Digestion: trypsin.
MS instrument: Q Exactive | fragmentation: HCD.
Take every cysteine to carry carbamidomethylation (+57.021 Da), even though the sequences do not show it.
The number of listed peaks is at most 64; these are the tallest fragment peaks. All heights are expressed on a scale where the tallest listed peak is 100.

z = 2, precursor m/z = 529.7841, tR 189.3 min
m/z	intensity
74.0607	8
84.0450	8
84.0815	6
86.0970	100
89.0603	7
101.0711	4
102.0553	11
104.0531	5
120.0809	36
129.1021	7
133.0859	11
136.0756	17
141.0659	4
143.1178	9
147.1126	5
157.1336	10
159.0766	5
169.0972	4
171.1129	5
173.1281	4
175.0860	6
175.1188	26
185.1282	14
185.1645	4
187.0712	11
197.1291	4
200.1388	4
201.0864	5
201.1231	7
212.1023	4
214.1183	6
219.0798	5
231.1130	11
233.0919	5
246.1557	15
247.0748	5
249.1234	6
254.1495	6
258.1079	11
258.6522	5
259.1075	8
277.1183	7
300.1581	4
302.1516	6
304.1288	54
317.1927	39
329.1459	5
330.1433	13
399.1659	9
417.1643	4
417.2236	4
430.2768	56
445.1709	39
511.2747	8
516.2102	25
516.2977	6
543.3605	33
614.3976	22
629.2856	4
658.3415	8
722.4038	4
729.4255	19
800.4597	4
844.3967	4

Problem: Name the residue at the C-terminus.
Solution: It is arginine (R).

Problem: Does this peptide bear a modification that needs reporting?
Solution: Yes. What should be reported: cyclisation to pyroglutamate on the N-terminus.

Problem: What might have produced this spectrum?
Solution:
  [-17.0265]-QFADALLAAR (0.99)

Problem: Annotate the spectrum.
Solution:
86.0970 L/I immonium
430.2768 y4
445.1709 b4
317.1927 y3
120.0809 F immonium
543.3605 y5
175.1188 y1
516.2102 b5
614.3976 y6
729.4255 y7
246.1557 y2
185.1282 int AL
330.1433 b3
231.1130 a2
187.0712 int AD
258.1079 int ADA
157.1336 int AL-CO
259.1075 b2
84.0450 a1
302.1516 a3
159.0766 int AD-CO
629.2856 b6
800.4597 y8
101.0711 Q immonium

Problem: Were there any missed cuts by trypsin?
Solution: Count: 0.

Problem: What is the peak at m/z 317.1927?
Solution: Ion y3 is the peak at m/z 317.1927: the last 3 residues (AAR), charge 1+.

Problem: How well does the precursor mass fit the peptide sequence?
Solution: The theoretical value, m/z 529.7851, yields a relative error of -1.9 ppm.

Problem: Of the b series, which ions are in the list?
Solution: b2, b3, b4, b5 and b6.